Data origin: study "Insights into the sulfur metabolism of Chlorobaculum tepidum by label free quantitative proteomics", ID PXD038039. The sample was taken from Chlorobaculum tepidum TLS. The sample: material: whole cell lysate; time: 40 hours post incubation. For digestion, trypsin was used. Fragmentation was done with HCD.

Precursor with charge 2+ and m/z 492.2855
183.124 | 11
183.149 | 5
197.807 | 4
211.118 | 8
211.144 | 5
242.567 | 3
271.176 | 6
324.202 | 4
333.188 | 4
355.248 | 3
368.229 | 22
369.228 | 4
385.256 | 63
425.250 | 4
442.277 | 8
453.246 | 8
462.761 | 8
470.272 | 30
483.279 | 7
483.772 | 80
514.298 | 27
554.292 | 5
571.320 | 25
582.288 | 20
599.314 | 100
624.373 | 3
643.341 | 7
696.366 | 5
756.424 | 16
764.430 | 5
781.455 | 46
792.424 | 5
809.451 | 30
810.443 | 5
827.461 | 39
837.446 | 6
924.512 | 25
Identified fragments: 183.149 [internal PL-CO], 211.118 [b(2)-NH3], 211.144 [internal PL], 271.176 [y(2)-NH3], 324.202 [b(3)-NH3], 368.229 [y(3)-NH3], 385.256 [y(3)], 442.277 [a(4)], 453.246 [b(4)-NH3], 470.272 [b(4)], 483.279 [p-H2O^2], 483.772 [p-NH3^2], 514.298 [y(4)], 571.320 [a(5)], 582.288 [b(5)-NH3], 599.314 [b(5)], 643.341 [y(5)], 696.366 [b(6)], 756.424 [y(6)], 781.455 [a(7)], 792.424 [b(7)-NH3], 809.451 [b(7)], 810.443 [y(7)-NH3], 827.461 [y(7)]
Plausible peptides:
1. RALEEPLR (0.99)
Modifications: none
Theoretical neutral mass: 982.5560 Da
Precursor error: +0.5 ppm
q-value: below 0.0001
Protein's organism: Chlorobaculum tepidum
Neutral mass: 982.556 Da
Residues the ladder does not order: none